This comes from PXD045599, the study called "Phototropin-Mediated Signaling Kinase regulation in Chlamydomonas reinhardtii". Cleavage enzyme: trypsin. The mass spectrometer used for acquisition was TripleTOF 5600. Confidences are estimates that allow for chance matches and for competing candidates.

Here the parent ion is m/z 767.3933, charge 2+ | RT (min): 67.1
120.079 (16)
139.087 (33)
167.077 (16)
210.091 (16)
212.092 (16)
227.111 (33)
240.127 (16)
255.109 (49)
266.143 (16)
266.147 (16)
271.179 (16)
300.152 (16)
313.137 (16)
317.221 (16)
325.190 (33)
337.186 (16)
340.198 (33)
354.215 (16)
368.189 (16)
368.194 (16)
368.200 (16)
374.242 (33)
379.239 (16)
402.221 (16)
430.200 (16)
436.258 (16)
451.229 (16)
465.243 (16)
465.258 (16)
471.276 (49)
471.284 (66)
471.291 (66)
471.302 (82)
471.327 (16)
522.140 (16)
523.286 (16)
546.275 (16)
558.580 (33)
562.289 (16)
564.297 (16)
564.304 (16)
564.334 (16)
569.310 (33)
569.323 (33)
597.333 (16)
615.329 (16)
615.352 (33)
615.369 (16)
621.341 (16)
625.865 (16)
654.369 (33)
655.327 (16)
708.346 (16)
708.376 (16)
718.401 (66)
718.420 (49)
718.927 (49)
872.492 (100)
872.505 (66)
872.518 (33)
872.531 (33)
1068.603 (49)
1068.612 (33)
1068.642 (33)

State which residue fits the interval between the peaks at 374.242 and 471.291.
Observed 97.049, residue mass 97.053, matched to proline (P).

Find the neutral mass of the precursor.
Taking the proton mass 1.00728 off the m/z and then multiplying by 2 gives 1532.772 Da.

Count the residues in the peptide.
Peptide length = 17 residues.

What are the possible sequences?
GAGLS(ph)PVGSIGSPGGLK
Est. probability: 99%

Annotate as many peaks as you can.
y3 = 317.22, int PGGL = 325.19, b5-H3PO4 = 368.19, y4 = 374.24, b6-H3PO4 = 465.24, y5 = 471.29, y13-H3PO4(2+) = 569.32, y7-H2O = 597.33, y7 = 615.35, b8-H3PO4 = 621.34, y14-H3PO4(2+) = 625.87, y15-H3PO4(2+) = 654.37, b9-H3PO4 = 708.38, precursor-H3PO4(2+) = 718.40, y10 = 872.49, y12 = 1068.60

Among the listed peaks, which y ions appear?
y3, y4, y5, y7, y10 and y12.

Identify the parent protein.
Uncharacterized protein (CHLRE_12g561500v5, A8JHN0), residues 42 to 58.

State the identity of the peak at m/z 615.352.
The signal at m/z 615.352 is annotated y7: the last 7 residues (GSPGGLK), charge 1+.

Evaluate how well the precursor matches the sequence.
Taking 767.3873 as the calculated m/z, the error equals +7.9 ppm.